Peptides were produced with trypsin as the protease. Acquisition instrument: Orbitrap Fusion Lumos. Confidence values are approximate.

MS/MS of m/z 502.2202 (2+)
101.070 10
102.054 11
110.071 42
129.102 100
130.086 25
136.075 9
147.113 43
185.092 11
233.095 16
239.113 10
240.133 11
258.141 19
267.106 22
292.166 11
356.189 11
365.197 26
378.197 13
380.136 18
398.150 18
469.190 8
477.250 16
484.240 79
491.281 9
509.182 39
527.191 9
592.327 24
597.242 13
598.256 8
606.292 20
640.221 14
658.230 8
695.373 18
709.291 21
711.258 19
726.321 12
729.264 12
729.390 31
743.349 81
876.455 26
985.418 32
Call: EMHEMAQK - 0.99
Mods: none; Chemical formula: C40H66N12O14S2; Calculated mass: 1002.4263 Da; Error: -0.4 ppm; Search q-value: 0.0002; Observed mass: 1002.426 Da
Fragment assignments:
101.070 → Q immonium
102.054 → a1+
110.071 → H immonium
129.102 → y1-H2O+
130.086 → y1-NH3+
147.113 → y1+
233.095 → a2+
239.113 → internal HE-CO
258.141 → y2-NH3+
267.106 → internal HE
380.136 → b3-H2O+
398.150 → b3+
477.250 → y4+
509.182 → b4-H2O+
527.191 → b4+
606.292 → y5+
640.221 → b5-H2O+
658.230 → b5+
711.258 → b6-H2O+
726.321 → y6-NH3+
729.264 → b6+
743.349 → y6+